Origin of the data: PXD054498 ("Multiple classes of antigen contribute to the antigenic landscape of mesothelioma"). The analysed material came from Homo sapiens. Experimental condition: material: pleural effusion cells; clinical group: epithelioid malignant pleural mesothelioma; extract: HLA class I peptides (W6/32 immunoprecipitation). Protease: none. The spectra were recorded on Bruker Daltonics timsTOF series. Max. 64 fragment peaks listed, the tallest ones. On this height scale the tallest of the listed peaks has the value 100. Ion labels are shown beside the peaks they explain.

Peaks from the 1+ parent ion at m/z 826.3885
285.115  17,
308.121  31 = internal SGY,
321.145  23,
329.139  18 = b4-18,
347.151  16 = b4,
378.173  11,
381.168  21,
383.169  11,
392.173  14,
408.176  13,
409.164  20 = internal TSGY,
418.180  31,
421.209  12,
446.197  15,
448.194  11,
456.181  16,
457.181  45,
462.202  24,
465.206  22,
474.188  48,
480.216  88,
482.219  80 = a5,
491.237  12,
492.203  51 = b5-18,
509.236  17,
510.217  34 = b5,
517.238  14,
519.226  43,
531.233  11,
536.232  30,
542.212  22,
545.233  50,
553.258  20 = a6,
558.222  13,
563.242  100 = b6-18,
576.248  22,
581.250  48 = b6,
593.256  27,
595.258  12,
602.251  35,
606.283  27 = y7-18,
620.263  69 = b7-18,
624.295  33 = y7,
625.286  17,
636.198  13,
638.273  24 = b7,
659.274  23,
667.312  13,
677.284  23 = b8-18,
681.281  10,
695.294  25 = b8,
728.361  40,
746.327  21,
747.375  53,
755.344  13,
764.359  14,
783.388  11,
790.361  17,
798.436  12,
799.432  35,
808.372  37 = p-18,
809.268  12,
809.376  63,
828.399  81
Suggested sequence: TTSGYAGGL
Match confidence: high, 99%
Also possible: n/a
Chemical formula: C35H55N9O14; Calculated mass: 825.3868 Da; Precursor error: -6.8 ppm; Bonds covered: 6 of 8; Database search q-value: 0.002; Source protein: Keratin, type II cytoskeletal 8 (KRT8, P05787); Protein positions: 415-423; Taxon: Homo sapiens